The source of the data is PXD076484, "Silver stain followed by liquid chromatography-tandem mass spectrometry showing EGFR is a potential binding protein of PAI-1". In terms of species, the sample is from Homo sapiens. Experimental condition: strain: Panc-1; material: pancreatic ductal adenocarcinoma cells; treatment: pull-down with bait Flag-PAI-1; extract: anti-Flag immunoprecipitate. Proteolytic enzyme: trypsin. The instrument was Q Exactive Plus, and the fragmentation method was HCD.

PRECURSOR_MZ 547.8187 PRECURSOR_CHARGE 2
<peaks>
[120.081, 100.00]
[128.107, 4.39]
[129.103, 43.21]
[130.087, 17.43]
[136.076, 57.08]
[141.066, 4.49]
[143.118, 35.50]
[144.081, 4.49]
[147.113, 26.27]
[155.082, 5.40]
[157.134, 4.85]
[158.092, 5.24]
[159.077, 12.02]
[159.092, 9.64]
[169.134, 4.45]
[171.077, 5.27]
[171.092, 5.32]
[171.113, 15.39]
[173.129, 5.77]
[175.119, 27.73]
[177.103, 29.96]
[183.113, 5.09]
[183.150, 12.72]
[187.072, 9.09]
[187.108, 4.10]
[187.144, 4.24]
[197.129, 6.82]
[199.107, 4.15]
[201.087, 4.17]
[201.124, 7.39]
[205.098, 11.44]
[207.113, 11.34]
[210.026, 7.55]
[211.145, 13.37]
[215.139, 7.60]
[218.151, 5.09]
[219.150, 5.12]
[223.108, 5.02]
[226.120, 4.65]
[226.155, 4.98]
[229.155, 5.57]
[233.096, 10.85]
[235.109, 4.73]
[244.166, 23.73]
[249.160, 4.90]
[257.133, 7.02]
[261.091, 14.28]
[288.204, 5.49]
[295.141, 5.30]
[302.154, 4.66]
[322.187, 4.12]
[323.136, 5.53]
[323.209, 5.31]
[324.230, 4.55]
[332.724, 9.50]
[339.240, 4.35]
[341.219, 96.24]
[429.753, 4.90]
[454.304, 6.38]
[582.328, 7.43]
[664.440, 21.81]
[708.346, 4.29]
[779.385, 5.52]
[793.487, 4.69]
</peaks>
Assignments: 147.11 [y1 +K] | 244.17 [y2 +P] | 341.22 [y3 +P] | 454.30 [y4 +L] | 664.44 [y6 +PL] | 332.72 [y6(2+)] | 793.49 [y7 +E] | 171.11 [b2 +GL] | 302.15 [b3 +M] | 129.10 [y1-18] | 130.09 [y1-17] | 226.16 [y2-18] | 323.21 [y3-18] | 143.12 [a2] | 324.23 [int PLL]
Interpretation: GLMEPLLPPK
Certainty: 99%
Next best: nothing close
Chemical formula: C51H87N11O13S
Calculated mass: 1093.6206 Da
Intensity explained: 39%
Cleavages seen: 7 of 9
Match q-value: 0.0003
Source protein: Glutaminyl-peptide cyclotransferase-like protein (QPCTL, Q9NXS2)
Position in protein: 17-26
Stretches of unproven order: G1-L2, P5-L6